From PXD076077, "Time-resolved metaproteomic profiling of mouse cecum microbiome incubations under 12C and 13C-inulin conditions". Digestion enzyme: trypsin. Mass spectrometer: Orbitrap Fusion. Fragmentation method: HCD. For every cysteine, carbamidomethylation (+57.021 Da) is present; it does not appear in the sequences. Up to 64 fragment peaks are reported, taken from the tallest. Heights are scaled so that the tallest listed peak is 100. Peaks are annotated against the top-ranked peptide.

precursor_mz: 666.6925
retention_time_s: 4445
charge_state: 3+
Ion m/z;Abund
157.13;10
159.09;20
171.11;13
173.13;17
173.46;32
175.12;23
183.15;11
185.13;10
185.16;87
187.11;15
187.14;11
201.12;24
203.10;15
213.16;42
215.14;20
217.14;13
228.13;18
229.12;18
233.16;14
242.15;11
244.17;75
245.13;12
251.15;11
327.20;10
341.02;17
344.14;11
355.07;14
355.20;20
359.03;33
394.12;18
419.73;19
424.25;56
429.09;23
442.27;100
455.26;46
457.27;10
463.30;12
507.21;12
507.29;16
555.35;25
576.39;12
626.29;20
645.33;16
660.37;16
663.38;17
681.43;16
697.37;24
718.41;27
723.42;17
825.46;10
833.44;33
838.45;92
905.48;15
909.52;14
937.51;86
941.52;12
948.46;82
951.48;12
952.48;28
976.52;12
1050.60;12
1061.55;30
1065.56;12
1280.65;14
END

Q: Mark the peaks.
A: 185.16 is a2; 201.12 is int. ID-CO; 213.16 is b2; 229.12 is int. ID; 244.17 is y2; 251.15 is int. LH; 327.20 is y3-H2O; 344.14 is int. IDD; 394.12 is int. DDY; 419.73 is b7++; 424.25 is y4-H2O; 442.27 is y4; 463.30 is b4; 507.21 is int. IDDY; 555.35 is y5; 576.39 is b5; 718.41 is y6; 723.42 is b6; 833.44 is y7; 838.45 is b7; 909.52 is a8; 937.51 is b8; 948.46 is y8; 1050.60 is b9; 1061.55 is y9; 1280.65 is b11

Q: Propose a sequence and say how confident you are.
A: VILHLM[+15.9949]DVIDDYIPTPK (prob. 99%)

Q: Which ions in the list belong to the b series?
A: b2, b4, b5, b6, b7, b8, b9 and b11.

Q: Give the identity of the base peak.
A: The annotation at m/z 442.27 is y4, which stands for the last 4 residues (PTPK), charge 1+.

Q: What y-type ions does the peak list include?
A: y2, y4, y5, y6, y7, y8 and y9.

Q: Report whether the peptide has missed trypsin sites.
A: Count: 0.